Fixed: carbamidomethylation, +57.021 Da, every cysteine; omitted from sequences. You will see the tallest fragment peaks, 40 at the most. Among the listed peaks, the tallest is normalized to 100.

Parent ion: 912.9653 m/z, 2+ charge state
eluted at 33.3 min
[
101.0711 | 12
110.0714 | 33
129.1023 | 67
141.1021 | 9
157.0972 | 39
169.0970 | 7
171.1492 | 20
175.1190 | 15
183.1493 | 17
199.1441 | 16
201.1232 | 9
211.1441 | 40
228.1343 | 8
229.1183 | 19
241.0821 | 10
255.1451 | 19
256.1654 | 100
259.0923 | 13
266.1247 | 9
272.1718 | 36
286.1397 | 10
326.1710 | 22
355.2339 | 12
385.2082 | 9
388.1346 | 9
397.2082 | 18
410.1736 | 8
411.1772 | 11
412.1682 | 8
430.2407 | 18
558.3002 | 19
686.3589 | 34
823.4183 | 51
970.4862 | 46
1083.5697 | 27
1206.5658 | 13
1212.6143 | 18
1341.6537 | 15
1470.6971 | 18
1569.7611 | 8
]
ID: GVVVEEELFHQQGTPR (prob. 0.99)
Precursor error: -0.3 ppm | Explained intensity: 79% | Bond coverage: 13 of 15 | Species: Homo sapiens
Identified fragments:
[
101.0711 | 12 "immonium Q"
110.0714 | 33 "immonium H"
129.1023 | 67 "a2"
141.1021 | 9 "none"
157.0972 | 39 "b2"
169.0970 | 7 "none"
171.1492 | 20 "VV-28 internal"
175.1190 | 15 "y1"
183.1493 | 17 "none"
199.1441 | 16 "VV internal"
201.1232 | 9 "VE-28 internal"
211.1441 | 40 "none"
228.1343 | 8 "none"
229.1183 | 19 "VE internal"
241.0821 | 10 "EE-18 internal"
255.1451 | 19 "y2-17"
256.1654 | 100 "b3"
259.0923 | 13 "EE internal"
266.1247 | 9 "HQ internal"
272.1718 | 36 "y2"
286.1397 | 10 "none"
326.1710 | 22 "none"
355.2339 | 12 "b4"
385.2082 | 9 "none"
388.1346 | 9 "EEE internal"
397.2082 | 18 "none"
410.1736 | 8 "none"
411.1772 | 11 "none"
412.1682 | 8 "none"
430.2407 | 18 "y4"
558.3002 | 19 "y5"
686.3589 | 34 "y6"
823.4183 | 51 "y7"
970.4862 | 46 "y8"
1083.5697 | 27 "y9"
1206.5658 | 13 "none"
1212.6143 | 18 "y10"
1341.6537 | 15 "y11"
1470.6971 | 18 "y12"
1569.7611 | 8 "y13"
]

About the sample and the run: The sample derives from Homo sapiens. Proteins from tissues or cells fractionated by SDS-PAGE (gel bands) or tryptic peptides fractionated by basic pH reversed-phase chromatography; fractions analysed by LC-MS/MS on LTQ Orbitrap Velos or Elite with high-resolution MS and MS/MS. The sample: clinical group: histologically normal; time: adult; material: B cells; extract: basic reversed-phase peptide fractionation; method: basic reversed-phase fractionation, LTQ Orbitrap Velos; fraction: 32. These are HCD spectra.